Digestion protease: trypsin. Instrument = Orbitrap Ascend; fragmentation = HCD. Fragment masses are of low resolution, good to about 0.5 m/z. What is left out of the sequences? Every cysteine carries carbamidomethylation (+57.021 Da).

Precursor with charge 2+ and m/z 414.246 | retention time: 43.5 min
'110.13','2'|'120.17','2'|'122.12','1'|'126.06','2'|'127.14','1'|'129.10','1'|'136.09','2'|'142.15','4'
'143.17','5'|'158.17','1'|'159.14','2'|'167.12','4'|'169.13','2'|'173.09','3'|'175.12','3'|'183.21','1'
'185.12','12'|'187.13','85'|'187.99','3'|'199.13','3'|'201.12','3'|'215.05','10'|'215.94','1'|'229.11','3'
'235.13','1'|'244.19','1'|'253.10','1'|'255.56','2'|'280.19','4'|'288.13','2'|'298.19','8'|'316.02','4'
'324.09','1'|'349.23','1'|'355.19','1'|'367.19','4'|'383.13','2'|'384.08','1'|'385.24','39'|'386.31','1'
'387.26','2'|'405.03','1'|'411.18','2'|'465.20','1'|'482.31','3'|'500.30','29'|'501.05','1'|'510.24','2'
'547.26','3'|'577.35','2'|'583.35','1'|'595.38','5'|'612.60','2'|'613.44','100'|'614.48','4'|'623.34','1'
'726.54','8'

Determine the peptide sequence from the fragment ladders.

Since the precursor at m/z 414.246 has charge 2+, its neutral mass is 826.477 Da.

We read the y series from the C-terminus, starting from water plus a proton (19.018):
y ion 185.12: +166.10 = a gap (residues unknown)
y ion 298.19: +113.07 = L/I
y ion 385.24: +87.05 = S
y ion 500.30: +115.06 = D
y ion 613.44: +113.14 = L/I
y ion 726.54: +113.10 = L/I
MH+ exceeds the last y ion by 100.94, corresponding to T

Reading, N- to C-terminus: TLLDSL[166.10] (unresolved stretches are given as masses). Any L could be I.

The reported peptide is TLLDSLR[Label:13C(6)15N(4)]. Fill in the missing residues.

R[Label:13C(6)15N(4)] accounts for the 166.10 gap (calc. 166.109).
The peptide's calculated mass is 826.479 Da.

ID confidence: confident, 99%
Ion assignments:
y1	185.12
y2	298.19
y3	385.24
y4	500.30
y5	613.44
y6	726.54
b2	215.05
y1-H2O	167.12
y2-H2O	280.19
y3-H2O	367.19
y4-H2O	482.31
y5-H2O	595.38
a2	187.13
y3 M+1	386.31
y5 M+1	614.48